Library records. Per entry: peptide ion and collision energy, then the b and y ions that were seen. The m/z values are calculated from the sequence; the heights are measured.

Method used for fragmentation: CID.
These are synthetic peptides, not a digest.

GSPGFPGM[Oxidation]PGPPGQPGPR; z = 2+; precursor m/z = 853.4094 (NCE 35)
426.246 : 0.060 (y4); 446.203 : 0.050 (b5); 630.811 : 0.360 (y13++); 704.346 : 0.050 (y14++); 732.856 : 0.020 (y15++)
747.313 : 0.120 (b8); 781.383 : 1.000 (y16++); 805.432 : 0.080 (y8); 844.366 : 0.060 (b9); 862.453 : 0.010 (y9)
901.387 : 0.010 (b10); 959.506 : 0.480 (y10); 1106.541 : 0.010 (y11); 1163.563 : 0.020 (y12); 1260.615 : 0.320 (y13)
1280.573 : 0.050 (b14); 1464.705 : 0.020 (y15)

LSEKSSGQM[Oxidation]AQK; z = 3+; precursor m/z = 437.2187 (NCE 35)
147.113 : 0.030 (y1); 201.123 : 0.130 (b2); 275.171 : 0.010 (y2); 311.155 : 0.020 (y5++); 339.666 : 0.030 (y6++)
345.177 : 0.020 (b7++); 346.208 : 0.060 (y3); 383.182 : 0.020 (y7++); 409.206 : 0.080 (b8++); 426.698 : 0.030 (y8++)
458.261 : 0.010 (b4); 482.724 : 0.060 (b9++); 490.745 : 0.100 (y9++); 493.244 : 0.100 (y4); 518.242 : 0.060 (b10++)
545.293 : 0.020 (b5); 555.266 : 0.770 (y10++); 582.272 : 0.130 (b11++); 598.782 : 1.000 (y11++); 621.302 : 0.010 (y5)
632.325 : 0.010 (b6); 678.324 : 0.010 (y6); 689.346 : 0.020 (b7); 817.405 : 0.010 (b8); 852.388 : 0.020 (y8)

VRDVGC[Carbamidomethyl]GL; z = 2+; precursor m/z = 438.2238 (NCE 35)
132.102 : 0.080 (y1); 189.123 : 0.480 (y2); 256.177 : 0.070 (b2); 344.166 : 0.060 (b6++); 349.154 : 0.200 (y3)
371.204 : 0.080 (b3); 372.677 : 0.350 (b7++); 388.690 : 0.070 (y7++); 406.175 : 0.300 (y4); 470.272 : 0.460 (b4)
505.244 : 0.030 (y5); 527.294 : 0.220 (b5); 620.271 : 0.090 (y6); 687.324 : 1.000 (b6); 744.346 : 0.500 (b7)
776.372 : 0.020 (y7)

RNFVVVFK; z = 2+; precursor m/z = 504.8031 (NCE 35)
147.113 : 0.060 (y1); 246.663 : 0.010 (y4++); 259.148 : 0.020 (b4++); 294.181 : 0.400 (y2); 308.682 : 0.030 (b5++)
358.216 : 0.040 (b6++); 369.731 : 0.010 (y6++); 393.250 : 0.160 (y3); 418.220 : 0.050 (b3); 426.753 : 0.020 (y7++)
431.750 : 0.020 (b7++); 492.318 : 0.120 (y4); 517.288 : 0.080 (b4); 591.386 : 0.020 (y5); 616.357 : 0.470 (b5)
715.425 : 1.000 (b6); 738.455 : 0.020 (y6); 852.498 : 0.020 (y7); 862.493 : 0.490 (b7)

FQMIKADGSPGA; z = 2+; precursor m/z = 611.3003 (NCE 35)
244.129 : 0.570 (y3); 276.134 : 0.360 (b2); 331.161 : 0.050 (y4); 360.199 : 0.020 (b6++); 388.183 : 0.060 (y5)
407.175 : 0.140 (b3); 408.217 : 0.050 (y9++); 417.713 : 0.010 (b7++); 446.223 : 0.010 (b8++); 473.737 : 0.030 (y10++)
489.739 : 0.060 (b9++); 503.210 : 0.090 (y6); 520.259 : 0.170 (b4); 537.766 : 0.040 (y11++); 538.266 : 0.090 (b10++)
566.776 : 0.180 (b11++); 574.247 : 0.120 (y7); 648.354 : 0.040 (b5); 702.342 : 0.250 (y8); 719.391 : 0.110 (b6)
815.426 : 0.250 (y9); 834.418 : 0.190 (b7); 891.439 : 0.070 (b8); 946.466 : 0.810 (y10); 978.471 : 1.000 (b9)
1075.524 : 0.010 (b10)

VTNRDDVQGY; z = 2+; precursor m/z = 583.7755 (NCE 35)
182.081 : 0.090 (y1); 201.123 : 0.030 (b2); 239.103 : 0.330 (y2); 315.166 : 0.010 (b3); 351.164 : 0.030 (b6++)
367.161 : 0.280 (y3); 400.698 : 0.080 (b7++); 426.696 : 0.020 (y7++); 464.728 : 0.570 (b8++); 466.230 : 0.070 (y4)
471.267 : 0.120 (b4); 483.717 : 0.030 (y8++); 493.239 : 0.570 (b9++); 534.241 : 0.090 (y9++); 696.284 : 0.040 (y6)
701.321 : 0.170 (b6); 800.390 : 0.840 (b7); 852.385 : 0.020 (y7); 928.448 : 1.000 (b8); 966.428 : 0.100 (y8)
985.470 : 0.150 (b9); 1067.475 : 0.010 (y9)

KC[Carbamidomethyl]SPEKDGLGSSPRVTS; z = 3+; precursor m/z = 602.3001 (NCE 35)
289.133 : 0.050 (b2); 367.196 : 0.010 (y7++); 376.165 : 0.050 (b3); 423.195 : 0.300 (b7++); 451.705 : 0.010 (b8++)
452.248 : 0.030 (y9++); 462.267 : 0.020 (y4); 473.218 : 0.020 (b4); 480.759 : 0.020 (y10++); 508.247 : 0.040 (b9++)
536.758 : 0.040 (b10++); 538.273 : 0.070 (y11++); 559.320 : 0.220 (y5); 580.274 : 0.050 (b11++); 623.790 : 0.020 (b12++)
646.352 : 0.120 (y6); 666.841 : 0.010 (y13++); 715.368 : 0.230 (y14++); 730.355 : 0.140 (b6); 733.384 : 0.120 (y7)
750.367 : 0.140 (b14++); 758.884 : 0.400 (y15++); 790.405 : 0.390 (y8); 799.901 : 0.020 (b15++); 838.899 : 1.000 (y16++)
845.382 : 0.030 (b7); 850.425 : 0.050 (b16++); 903.489 : 0.040 (y9); 960.511 : 0.220 (y10); 1075.538 : 0.080 (y11)

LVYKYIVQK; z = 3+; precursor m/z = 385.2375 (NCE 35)
147.113 : 0.020 (y1); 187.624 : 0.020 (y3++); 213.160 : 0.420 (b2); 244.166 : 0.020 (y4++); 275.171 : 0.040 (y2)
325.697 : 0.050 (y5++); 334.194 : 0.020 (b5++); 374.240 : 0.180 (y3); 389.745 : 0.020 (y6++); 390.736 : 0.020 (b6++)
471.276 : 0.840 (y7++); 487.324 : 0.060 (y4); 504.318 : 0.020 (b4); 520.811 : 1.000 (y8++); 650.387 : 0.210 (y5)
667.381 : 0.040 (b5); 778.482 : 0.020 (y6); 780.465 : 0.020 (b6)